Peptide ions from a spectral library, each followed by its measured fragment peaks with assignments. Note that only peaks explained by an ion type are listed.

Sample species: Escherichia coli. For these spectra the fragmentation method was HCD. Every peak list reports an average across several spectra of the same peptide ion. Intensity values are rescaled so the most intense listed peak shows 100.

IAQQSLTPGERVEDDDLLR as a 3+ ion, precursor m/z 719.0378
101.072 30 Q immonium
157.134 25 a2
159.077 21 internal GE-CO
175.119 27 y1
185.129 22 b2
187.072 36 internal GE
200.103 14 internal AQ
201.124 33 internal SL
216.099 9 internal QS
257.124 11 internal QQ
313.188 17 b3
401.288 32 y3
516.315 18 y4
631.342 21 y5
698.840 11 y12-NH3^2
707.353 93 y12^2
757.877 47 y13^2
814.419 40 y14^2
857.935 100 y15^2
912.957 10 y16-H2O^2
913.454 42 y16-NH3^2
921.965 63 y16^2
977.483 28 y17-NH3^2
985.995 18 y17^2
1021.513 22 y18^2
Estimated probability: 0.99